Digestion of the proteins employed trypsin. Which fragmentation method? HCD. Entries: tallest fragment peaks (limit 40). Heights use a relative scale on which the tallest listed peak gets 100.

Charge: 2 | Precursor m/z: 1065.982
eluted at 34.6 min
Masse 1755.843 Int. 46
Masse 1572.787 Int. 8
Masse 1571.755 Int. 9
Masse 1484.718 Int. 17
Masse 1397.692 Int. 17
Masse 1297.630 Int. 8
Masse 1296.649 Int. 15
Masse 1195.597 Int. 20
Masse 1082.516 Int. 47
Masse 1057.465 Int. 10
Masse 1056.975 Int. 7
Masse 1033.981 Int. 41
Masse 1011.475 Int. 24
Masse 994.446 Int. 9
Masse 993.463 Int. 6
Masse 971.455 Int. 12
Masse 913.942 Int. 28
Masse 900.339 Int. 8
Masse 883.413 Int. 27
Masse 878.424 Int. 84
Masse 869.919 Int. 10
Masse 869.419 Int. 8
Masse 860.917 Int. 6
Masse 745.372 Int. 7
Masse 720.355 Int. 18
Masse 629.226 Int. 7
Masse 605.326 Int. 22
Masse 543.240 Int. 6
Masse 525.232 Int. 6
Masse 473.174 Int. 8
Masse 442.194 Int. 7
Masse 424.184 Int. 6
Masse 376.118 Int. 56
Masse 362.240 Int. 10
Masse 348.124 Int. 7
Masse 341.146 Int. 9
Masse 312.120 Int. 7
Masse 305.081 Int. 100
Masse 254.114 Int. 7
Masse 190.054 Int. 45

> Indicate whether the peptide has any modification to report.
Affirmative: acetylation on the N-terminus and oxidation on M1.

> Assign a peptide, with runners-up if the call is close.
(ac)-M(ox)DAPSSSTTLAQYDNESKK, 0.99

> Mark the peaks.
190.054  b1
305.081  b2
312.120  b3-64
348.124  a3
362.240  y3
376.118  b3
473.174  b4
605.326  y5
629.226  b6-18
720.355  y6
869.419  y16-18^2+
869.919  y16-17^2+
878.424  y16^2+
883.413  y7
913.942  y17^2+
971.455  y18^2+
993.463  y8-18
994.446  y8-17
1011.475  y8
1033.981  parent-64^2+
1056.975  parent-18^2+
1057.465  parent-17^2+
1082.516  y9
1195.597  y10
1296.649  y11
1397.692  y12
1484.718  y13
1571.755  y14
1755.843  y16